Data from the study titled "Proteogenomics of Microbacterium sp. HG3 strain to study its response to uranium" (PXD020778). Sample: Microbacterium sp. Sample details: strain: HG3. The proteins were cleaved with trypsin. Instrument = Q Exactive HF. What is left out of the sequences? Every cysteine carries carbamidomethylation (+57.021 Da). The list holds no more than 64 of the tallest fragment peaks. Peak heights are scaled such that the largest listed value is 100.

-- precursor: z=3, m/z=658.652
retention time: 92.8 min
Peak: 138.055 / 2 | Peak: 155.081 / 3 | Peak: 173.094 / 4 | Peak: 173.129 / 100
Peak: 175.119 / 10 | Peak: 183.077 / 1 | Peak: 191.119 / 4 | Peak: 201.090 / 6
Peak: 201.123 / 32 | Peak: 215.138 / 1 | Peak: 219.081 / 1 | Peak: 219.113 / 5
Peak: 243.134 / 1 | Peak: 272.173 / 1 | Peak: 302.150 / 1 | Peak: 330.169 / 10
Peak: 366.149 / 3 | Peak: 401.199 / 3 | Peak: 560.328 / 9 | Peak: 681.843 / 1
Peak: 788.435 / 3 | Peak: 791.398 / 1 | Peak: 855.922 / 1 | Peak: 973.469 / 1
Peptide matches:
* SLEAFAM(+15.99)FASDLDAASRR	90%
Intensity explained: 89%; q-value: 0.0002; Observed mass: 1972.934 Da
What each peak is:
* 173.129 = a2
* 175.119 = y1
* 191.119 = int AF-28
* 201.123 = b2
* 215.138 = int LE-28
* 219.081 = int AM(+15.99)
* 219.113 = int AF
* 243.134 = int LE
* 330.169 = b3
* 366.149 = int FAM(+15.99)
* 401.199 = b4
* 560.328 = y5
* 788.435 = y7
* 973.469 = y9-17